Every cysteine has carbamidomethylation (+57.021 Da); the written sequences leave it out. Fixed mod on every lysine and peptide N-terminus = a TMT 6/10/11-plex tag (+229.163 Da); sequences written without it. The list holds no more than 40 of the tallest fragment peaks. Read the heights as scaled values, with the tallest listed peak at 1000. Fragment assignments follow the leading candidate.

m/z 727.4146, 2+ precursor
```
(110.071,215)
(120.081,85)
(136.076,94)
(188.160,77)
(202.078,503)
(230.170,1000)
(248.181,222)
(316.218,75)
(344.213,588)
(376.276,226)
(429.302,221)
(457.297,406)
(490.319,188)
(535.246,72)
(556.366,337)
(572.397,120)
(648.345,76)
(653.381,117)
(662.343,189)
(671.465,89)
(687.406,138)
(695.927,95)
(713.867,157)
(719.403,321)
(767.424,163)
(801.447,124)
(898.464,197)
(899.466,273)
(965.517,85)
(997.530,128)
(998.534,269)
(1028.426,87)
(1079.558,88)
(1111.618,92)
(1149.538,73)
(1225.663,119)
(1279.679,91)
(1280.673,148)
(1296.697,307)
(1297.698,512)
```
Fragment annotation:
| m/z | ion |
|---|---|
| 230.17 | intact tag |
| 344.21 | b1 |
| 457.30 | b2 |
| 556.37 | b3 |
| 376.28 | y1 |
| 429.30 | a2 |
| 898.46 | y5 |
| 490.32 | y2 |
| 767.42 | y4 |
| 687.41 | b4 |
| 997.53 | y6 |
| 801.45 | b5 |
| 653.38 | y3 |
| 136.08 | Y immonium |
| 316.22 | a1 |
Candidates: {"NIVMNYNK": 0.99}
Modified residues: only the fixed ones | Calculated monoisotopic mass: 1452.8165 Da | Mass error: -1.2 ppm | Share of listed intensity explained: 48% | Cleavages seen: 7 of 7 | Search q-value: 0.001 | Neutral mass: 1452.815 Da

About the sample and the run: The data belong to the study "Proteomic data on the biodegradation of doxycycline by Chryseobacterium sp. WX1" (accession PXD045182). Material from Chryseobacterium sp. P567 was analysed. Sample conditions: strain: WX1; material: cells; time: 24 h; medium: doxycycline degradation medium. enzyme=trypsin. Instrument: Orbitrap Exploris 480, HCD.